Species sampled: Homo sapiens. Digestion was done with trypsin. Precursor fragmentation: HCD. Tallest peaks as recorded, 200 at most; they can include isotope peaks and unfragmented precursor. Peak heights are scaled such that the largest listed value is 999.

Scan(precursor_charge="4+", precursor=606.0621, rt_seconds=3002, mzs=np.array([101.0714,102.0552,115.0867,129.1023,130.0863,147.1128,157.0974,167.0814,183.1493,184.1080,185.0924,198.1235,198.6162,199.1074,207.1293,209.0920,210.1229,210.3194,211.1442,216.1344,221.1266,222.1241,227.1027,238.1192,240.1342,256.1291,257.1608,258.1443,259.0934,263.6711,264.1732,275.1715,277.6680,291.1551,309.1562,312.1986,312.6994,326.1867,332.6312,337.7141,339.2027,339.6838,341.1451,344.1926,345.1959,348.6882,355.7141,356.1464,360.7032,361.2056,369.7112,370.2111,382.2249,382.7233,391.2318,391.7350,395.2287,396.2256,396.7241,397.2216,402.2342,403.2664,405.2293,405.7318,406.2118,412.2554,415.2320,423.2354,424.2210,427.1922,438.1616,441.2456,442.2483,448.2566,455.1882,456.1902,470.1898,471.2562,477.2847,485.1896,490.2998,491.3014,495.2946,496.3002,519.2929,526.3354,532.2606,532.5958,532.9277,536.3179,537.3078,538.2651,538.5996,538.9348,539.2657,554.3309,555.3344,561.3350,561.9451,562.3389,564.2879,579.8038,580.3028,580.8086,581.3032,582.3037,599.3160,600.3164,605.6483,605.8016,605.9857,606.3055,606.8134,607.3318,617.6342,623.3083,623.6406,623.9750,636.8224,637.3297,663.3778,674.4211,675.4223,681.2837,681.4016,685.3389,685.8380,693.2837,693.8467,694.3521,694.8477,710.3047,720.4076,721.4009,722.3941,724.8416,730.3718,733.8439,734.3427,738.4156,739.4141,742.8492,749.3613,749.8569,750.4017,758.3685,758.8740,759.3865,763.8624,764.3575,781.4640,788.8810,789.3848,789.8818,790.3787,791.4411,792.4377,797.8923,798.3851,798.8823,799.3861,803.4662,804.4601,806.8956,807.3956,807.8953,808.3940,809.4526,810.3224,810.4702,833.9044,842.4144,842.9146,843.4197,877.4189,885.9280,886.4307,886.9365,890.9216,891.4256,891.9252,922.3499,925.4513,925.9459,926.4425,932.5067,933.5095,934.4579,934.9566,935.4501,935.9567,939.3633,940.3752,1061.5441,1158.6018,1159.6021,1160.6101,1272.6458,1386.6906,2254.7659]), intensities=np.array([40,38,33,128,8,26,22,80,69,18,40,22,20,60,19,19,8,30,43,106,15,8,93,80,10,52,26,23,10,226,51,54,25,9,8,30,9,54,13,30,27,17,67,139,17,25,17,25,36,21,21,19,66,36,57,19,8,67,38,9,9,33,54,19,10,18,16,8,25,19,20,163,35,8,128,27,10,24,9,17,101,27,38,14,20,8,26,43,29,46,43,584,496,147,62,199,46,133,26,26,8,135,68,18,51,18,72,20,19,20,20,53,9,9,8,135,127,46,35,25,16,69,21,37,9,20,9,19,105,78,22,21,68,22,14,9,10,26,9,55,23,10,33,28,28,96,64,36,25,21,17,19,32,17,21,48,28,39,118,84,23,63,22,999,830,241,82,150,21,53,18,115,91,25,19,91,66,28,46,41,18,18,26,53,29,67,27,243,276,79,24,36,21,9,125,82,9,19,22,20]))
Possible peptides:
* SKQPLPSAPENNPEEELASKQK (99%)
Modified residues: none
Calculated mass: 2420.2183 Da
Precursor error: +0.4 ppm
Intensity explained: 83%
Cleavages seen: 20 of 21
Order not fixed by the main ion series: S1-K2
Marked peaks: y14++ 806.8956, y14++ 13C 807.3956, y14+++ 538.2651, y14+++ 13C 538.5996, y17++ 13C 934.9566, y17++ 934.4579, y14++ 13C2 807.8953, b5 554.3309, b4 441.2456, b8 809.4526, y14+++ 13C2 538.9348, b3 344.1926, y10++ 579.8038, y17+++ 623.3083, y5 561.3350, y1-H2O 129.1023, internal PENN 455.1882, y17+++ 13C 623.6406, y10 1158.6018, y14-NH3++ 798.3851, y15++ 842.4144, b2 216.1344, y12++ 693.8467, y4 490.2998, y13++ 758.3685, internal PE 227.1027, y15++ 13C 842.9146, y16++ 885.9280, y14-NH3++ 13C 798.8823, y10 13C 1159.6021, y14++ 13C3 808.3940, internal PS-H2O 167.0814, internal PSA-H2O 238.1192, y17++ 13C2 935.4501, y12++ 13C 694.3521, internal PL-CO 183.1493, y6 674.4211, y10++ 13C 580.3028, b7-H2O 720.4076, internal PEN 341.1451, b8-H2O++ 396.2256, y8 932.5067, y16++ 13C 886.4307, y13++ 13C 758.8740, y7 803.4662, y14+++ 13C3 539.2657, b2-NH3 199.1074, b7 738.4156, b8++ 405.2293, y2 275.1715, b3-H2O 326.1867, y17-NH3++ 925.9459, internal PSA 256.1291, b8-H2O 791.4411, b5 13C 555.3344, y17+++ 13C2 623.9750, b5-H2O 536.3179, b5-NH3 537.3078, internal PL 211.1442, immonium Q 101.0714, internal PS 185.0924, y14-H2O++ 797.8923, b8-H2O++ 13C 396.7241, immonium E 102.0552, internal PENNPE 681.2837, b7-H2O++ 360.7032, y11++ 636.8224, b4 13C 442.2483, y13-H2O++ 749.3613, y3 403.2664, y6++ 337.7141, y17-NH3++ 13C 926.4425, y13-H2O++ 13C 749.8569, b8-H2O 13C 792.4377, y16++ 13C2 886.9365, y4 13C 491.3014, internal QPL 339.2027, internal PENN 13C 456.1902, y8 13C 933.5095, y5 13C 562.3389, y2-H2O 257.1608, y1 147.1128, y17-H2O++ 925.4513, y15+++ 561.9451, b4-NH3 424.2210, y11++ 13C 637.3297, y15++ 13C2 843.4197, internal PEE 356.1464, b5++ 277.6680, y17++ 13C3 935.9567, b7 13C 739.4141, y14-NH3++ 13C2 799.3861, y2-NH3 258.1443, internal PS-CO 157.0974, y12++ 13C2 694.8477, y12 1386.6906, b2-H2O 198.1235, y6 13C 675.4223, b7-H2O++ 13C 361.2056, b7++ 369.7112, y12-NH3++ 685.3389, b8++ 13C 405.7318, y11 1272.6458, internal PE-H2O 209.0920, y16-NH3++ 877.4189, b7++ 13C 370.2111, y10++ 13C2 580.8086, y15-NH3++ 833.9044, internal PEEE 485.1896, b3 13C 345.1959, internal ASKQ 415.2320, b4++ 221.1266, internal EE 259.0934, internal NPEE 470.1898, y12-NH3++ 13C 685.8380, y9 1061.5441, y10 13C2 1160.6101, y7++ 402.2342, y1-NH3 130.0863, b4-H2O 423.2354, a5 526.3354, internal PLPS 395.2287